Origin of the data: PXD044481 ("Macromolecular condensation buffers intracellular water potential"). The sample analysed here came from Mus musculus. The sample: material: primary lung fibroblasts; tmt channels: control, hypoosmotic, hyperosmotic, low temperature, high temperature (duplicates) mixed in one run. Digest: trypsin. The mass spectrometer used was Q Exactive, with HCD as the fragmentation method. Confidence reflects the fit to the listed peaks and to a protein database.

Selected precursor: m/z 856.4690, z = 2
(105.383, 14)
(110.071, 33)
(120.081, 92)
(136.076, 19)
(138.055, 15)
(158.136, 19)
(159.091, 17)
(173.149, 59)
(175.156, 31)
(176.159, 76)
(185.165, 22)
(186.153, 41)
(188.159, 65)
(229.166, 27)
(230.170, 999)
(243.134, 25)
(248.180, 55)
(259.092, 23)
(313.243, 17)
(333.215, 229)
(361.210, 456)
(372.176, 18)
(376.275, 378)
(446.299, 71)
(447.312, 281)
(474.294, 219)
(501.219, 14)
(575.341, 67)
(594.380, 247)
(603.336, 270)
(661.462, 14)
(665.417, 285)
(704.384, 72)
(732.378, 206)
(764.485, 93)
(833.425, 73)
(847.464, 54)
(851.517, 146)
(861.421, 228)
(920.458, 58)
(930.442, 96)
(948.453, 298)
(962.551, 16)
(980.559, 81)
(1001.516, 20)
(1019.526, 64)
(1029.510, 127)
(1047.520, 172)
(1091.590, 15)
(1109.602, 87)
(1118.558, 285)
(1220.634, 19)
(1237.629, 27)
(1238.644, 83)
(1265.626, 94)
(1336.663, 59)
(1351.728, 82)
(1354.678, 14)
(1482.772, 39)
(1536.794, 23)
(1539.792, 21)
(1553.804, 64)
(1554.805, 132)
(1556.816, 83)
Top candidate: [+229.1629]-MLEEESVAFAK[+229.1629] (99%)
PTMs: a TMT 6/10/11-plex tag on the N-terminus and a TMT 6/10/11-plex tag on K11
Monoisotopic mass: 1710.9268 Da
Precursor mass error: -2.0 ppm
Matched intensity: 87%
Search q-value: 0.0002
Precursor neutral mass: 1710.923 Da
Order taken from the database: none
Peaks accounted for: 376.275: y1, 447.312: y2, 594.380: y3, 665.417: y4, 764.485: y5, 851.517: y6, 980.559: y7, 1109.602: y8, 1238.644: y9, 1351.728: y10, 361.210: b1, 474.294: b2, 603.336: b3, 732.378: b4, 861.421: b5, 948.453: b6, 1047.520: b7, 1118.558: b8, 1265.626: b9, 1336.663: b10, 962.551: y7-18, 1091.590: y8-18, 1220.634: y9-18, 930.442: b6-18, 1029.510: b7-18, 333.215: a1, 446.299: a2, 575.341: a3, 704.384: a4, 833.425: a5, 920.458: a6, 1019.526: a7, 1237.629: a9, 847.464: prec-18^2, 243.134: internal-LE, 259.092: internal-EE, 372.176: internal-LEE, 501.219: internal-LEEE, 120.081: Imm-F, 230.170: intact tag